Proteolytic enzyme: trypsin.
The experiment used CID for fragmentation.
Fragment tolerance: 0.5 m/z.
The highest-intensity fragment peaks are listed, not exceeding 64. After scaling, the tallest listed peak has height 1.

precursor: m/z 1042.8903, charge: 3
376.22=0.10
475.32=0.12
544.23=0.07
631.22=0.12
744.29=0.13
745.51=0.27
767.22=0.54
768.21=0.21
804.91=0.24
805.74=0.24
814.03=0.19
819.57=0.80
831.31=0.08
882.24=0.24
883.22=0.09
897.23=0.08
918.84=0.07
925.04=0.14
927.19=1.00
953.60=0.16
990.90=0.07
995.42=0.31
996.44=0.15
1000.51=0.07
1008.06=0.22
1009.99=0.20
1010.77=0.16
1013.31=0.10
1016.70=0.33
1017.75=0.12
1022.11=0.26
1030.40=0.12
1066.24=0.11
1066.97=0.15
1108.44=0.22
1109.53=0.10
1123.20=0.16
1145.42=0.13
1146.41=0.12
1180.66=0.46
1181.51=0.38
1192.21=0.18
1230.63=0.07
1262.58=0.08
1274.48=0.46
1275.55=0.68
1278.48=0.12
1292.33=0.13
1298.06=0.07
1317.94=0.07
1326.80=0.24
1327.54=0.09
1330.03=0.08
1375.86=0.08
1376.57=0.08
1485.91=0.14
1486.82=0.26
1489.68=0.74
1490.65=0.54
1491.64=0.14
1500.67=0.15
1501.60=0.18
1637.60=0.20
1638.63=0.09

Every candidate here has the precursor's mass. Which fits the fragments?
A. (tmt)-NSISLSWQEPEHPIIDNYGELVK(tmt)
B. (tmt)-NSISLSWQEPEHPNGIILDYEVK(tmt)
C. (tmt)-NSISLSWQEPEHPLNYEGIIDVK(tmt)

Option B.

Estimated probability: 99%
Marked peaks:
376.22 y1+
544.23 b3+
631.22 b4+
744.29 b5+
745.51 y11++
767.22 y4+
768.21 y4+ M+1
804.91 y12-H2O++
814.03 y12++
819.57 b12++
831.31 b6+
882.24 y5+
883.22 y5+ M+1
918.84 y14-NH3++
925.04 b14++
927.19 y14++
953.60 b15++
995.42 y6+
996.44 y6+ M+1
1009.99 b16++
1066.97 b17++
1108.44 y7+
1109.53 y7+ M+1
1123.20 b18++
1145.42 b8+
1146.41 b8+ M+1
1180.66 b19++
1192.21 y18++
1262.58 b20++
1274.48 b9+
1278.48 y9+
1292.33 y20++
1326.80 b21++
1376.57 b22++
1489.68 y11+
1490.65 y11+ M+1
1500.67 b11+
1637.60 b12+
1638.63 b12+ M+1